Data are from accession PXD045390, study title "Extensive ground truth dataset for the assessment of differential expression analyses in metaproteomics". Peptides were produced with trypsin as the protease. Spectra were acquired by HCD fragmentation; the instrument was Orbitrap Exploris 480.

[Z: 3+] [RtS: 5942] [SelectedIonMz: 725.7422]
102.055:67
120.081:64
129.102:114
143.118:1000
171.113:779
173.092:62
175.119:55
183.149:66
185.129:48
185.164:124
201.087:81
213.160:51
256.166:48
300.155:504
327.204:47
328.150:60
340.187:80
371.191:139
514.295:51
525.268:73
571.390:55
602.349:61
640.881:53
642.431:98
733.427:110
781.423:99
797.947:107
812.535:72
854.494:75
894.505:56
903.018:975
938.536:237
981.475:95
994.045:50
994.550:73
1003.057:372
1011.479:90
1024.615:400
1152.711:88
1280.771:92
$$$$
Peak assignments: y1 at 175.12, y5 at 571.39, y6 at 642.43, y8 at 812.54, y10 at 1024.62, y11 at 1152.71, y13 at 1280.77, y13^2 at 640.88, y15^2 at 733.43, y16^2 at 797.95, y17^2 at 854.49, y18^2 at 903.02, y19^2 at 938.54, y20^2 at 1003.06, b2 at 171.11, b3 at 300.16, b4 at 371.19, y18-17^2 at 894.51, y20-18^2 at 994.05, y20-17^2 at 994.55, a2 at 143.12, internal EA-28 at 173.09, internal AL at 185.13, internal LV-28 at 185.16, internal EA at 201.09, internal LV at 213.16, internal PLE at 340.19, internal PLENA at 525.27, imm(E) at 102.06
Proposed peptide: AVEAPLENAGAKPDAVALVLAR
Confidence: very high
Modifications: none
Molecular formula: C96H163N27O30
Intensity explained: 88%
Backbone bonds with an ion: 13 of 21
Protein: 7-methyl-GTP pyrophosphatase (RL0002, Q1MNF5)
Species: Rhizobium johnstonii
Measured neutral mass: 2174.205 Da